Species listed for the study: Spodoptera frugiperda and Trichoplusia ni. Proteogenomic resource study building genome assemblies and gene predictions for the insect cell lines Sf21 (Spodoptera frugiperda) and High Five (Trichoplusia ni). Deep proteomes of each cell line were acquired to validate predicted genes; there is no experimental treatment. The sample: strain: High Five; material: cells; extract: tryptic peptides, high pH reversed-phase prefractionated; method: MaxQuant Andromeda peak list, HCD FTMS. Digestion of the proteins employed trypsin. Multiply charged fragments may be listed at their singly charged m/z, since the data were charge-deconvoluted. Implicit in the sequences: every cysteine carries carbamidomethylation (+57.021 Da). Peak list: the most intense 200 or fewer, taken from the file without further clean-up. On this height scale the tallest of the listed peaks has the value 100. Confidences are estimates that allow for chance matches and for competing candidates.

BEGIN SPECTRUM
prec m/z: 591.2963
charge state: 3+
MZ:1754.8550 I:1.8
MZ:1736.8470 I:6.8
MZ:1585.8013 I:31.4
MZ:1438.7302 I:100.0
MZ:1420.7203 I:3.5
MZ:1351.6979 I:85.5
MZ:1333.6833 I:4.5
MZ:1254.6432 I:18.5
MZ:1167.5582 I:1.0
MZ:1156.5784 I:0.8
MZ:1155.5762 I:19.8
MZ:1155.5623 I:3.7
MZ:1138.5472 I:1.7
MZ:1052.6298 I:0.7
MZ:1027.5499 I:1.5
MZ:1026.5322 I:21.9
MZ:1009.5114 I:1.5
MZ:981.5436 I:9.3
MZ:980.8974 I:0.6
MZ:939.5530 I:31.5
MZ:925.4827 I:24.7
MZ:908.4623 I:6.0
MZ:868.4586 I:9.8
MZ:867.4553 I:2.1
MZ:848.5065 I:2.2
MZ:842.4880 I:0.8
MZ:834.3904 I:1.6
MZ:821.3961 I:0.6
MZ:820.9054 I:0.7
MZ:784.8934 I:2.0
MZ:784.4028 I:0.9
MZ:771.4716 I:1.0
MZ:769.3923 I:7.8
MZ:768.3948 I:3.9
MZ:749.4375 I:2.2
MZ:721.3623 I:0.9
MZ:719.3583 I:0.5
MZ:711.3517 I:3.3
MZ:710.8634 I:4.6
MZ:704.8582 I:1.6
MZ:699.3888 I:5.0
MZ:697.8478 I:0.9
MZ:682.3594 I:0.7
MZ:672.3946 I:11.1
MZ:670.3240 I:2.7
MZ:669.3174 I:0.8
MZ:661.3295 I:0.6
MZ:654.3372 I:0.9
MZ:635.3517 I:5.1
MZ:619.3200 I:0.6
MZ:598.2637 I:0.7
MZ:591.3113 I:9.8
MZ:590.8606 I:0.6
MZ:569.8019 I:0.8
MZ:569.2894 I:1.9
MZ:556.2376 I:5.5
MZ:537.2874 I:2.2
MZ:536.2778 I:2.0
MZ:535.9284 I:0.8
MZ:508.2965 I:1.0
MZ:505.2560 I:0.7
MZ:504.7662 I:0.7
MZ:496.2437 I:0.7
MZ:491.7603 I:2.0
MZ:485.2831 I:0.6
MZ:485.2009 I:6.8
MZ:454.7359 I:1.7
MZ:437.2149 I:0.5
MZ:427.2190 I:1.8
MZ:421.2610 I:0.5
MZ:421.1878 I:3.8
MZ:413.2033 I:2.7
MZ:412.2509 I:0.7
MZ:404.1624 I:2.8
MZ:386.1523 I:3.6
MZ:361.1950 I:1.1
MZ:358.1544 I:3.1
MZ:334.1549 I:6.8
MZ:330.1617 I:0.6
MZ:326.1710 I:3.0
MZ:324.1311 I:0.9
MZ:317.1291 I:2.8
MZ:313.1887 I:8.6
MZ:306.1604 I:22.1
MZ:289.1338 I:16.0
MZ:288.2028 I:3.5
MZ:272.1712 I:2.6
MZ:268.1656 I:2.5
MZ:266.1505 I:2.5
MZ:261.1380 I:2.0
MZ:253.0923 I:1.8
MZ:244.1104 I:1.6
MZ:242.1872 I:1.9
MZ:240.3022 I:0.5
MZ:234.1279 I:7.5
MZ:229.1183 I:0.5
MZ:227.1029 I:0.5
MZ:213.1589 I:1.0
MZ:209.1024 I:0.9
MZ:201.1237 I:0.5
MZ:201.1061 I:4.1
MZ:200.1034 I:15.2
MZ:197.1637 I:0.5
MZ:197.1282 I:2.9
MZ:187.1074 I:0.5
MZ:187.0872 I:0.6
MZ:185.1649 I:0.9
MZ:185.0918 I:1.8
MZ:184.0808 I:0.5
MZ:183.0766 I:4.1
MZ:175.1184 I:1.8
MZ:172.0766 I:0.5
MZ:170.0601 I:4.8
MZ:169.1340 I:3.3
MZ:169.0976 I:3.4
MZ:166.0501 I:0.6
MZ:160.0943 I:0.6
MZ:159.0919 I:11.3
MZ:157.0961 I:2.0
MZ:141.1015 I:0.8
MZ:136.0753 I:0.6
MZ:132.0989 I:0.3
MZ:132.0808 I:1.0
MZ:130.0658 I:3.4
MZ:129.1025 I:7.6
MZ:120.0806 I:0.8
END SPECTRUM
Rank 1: WFSPVETPESSPRPR [secure]
Molecular formula: C80H118N22O24 | Precursor mass error: -1.0 ppm | Share of listed intensity explained: 61% | Bonds covered: 10 of 14 | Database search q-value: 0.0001 | Order not shown by the fragments: P8-E9, S10-R13
Fragment annotation: y13 at 1438.73, y12 at 1351.70, y14 at 1585.80, y8 at 925.48, a2 at 306.16, y9 at 1026.53, y10 at 1155.58, y11 at 1254.64, W immonium at 159.09, b2 at 334.15, y8-NH3 at 908.46, y6 at 699.39, y13-H2O²⁺ at 710.86, y12-H2O at 1333.68, b3 at 421.19, y13-H2O at 1420.72, y13-NH3²⁺ at 711.35, internal PV-CO at 169.13, internal PVE at 326.17, internal PV at 197.13, internal SPVE at 413.20, y2 at 272.17, internal SP-CO at 157.10, y14-NH3²⁺ at 784.89, y10-H2O²⁺ at 569.29, internal PVET at 427.22, y1 at 175.12, internal SP at 185.09, y10-NH3 at 1138.55, y8-NH3²⁺ at 454.74, y9-NH3 at 1009.51, y4-NH3 at 508.30, y14-H2O²⁺ at 784.40, y10 13C at 1156.58, F immonium at 120.08, y9-H2O²⁺ at 504.77, y9-NH3²⁺ at 505.26, y6-NH3 at 682.36, W immonium 13C at 160.09, internal VE at 229.12, internal PE at 227.10, internal VE-CO at 201.12